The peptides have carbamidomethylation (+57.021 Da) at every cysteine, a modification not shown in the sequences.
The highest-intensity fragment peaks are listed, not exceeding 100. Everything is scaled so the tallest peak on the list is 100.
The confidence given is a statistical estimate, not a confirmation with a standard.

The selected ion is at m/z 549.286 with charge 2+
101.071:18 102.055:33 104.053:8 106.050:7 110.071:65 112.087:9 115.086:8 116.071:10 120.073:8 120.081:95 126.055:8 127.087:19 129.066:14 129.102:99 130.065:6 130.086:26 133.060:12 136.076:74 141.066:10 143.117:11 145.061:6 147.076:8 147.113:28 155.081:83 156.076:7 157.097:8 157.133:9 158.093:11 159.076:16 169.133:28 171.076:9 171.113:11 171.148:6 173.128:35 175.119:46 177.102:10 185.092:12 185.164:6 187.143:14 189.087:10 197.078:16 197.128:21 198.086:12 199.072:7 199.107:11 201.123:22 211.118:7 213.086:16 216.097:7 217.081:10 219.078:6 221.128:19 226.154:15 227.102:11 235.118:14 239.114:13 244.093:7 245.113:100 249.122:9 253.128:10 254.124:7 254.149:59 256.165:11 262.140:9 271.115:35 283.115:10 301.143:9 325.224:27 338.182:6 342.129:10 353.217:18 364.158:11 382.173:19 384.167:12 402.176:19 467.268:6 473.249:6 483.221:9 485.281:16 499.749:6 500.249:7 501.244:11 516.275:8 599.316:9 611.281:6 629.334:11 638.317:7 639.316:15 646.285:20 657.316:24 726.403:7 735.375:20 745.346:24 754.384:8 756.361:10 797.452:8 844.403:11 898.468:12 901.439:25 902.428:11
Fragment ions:
245.113 → y2 +PE
382.173 → y3 +H
483.221 → y4 +T
646.285 → y5 +Y
745.346 → y6 +V
901.439 → y8 +GV
499.749 → y9^2 +P
197.128 → b2 +VP
254.149 → b3 +G
353.217 → b4 +V
227.102 → y2-H2O
364.158 → y3-H2O
169.133 → a2
226.154 → a3
325.224 → a4
256.165 → internal GVV
384.167 → internal YTH-H2O
402.176 → internal YTH
501.244 → internal VYTH
102.055 → imm(E)
110.071 → imm(H)
136.076 → imm(Y)
500.249 → y9^2 M+1
Best hit: VPGVVYTHPE, very high
Modifications: none; Molecular formula: C51H76N12O15; Monoisotopic mass: 1096.5553 Da; Share of listed intensity explained: 35%; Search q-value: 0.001; Peptide ends: one end was not made by the enzyme

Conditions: Sample source (organism): Arabidopsis thaliana. The digesting enzyme was trypsin. Tandem mass spectra were obtained on Q Exactive Plus by means of HCD fragmentation.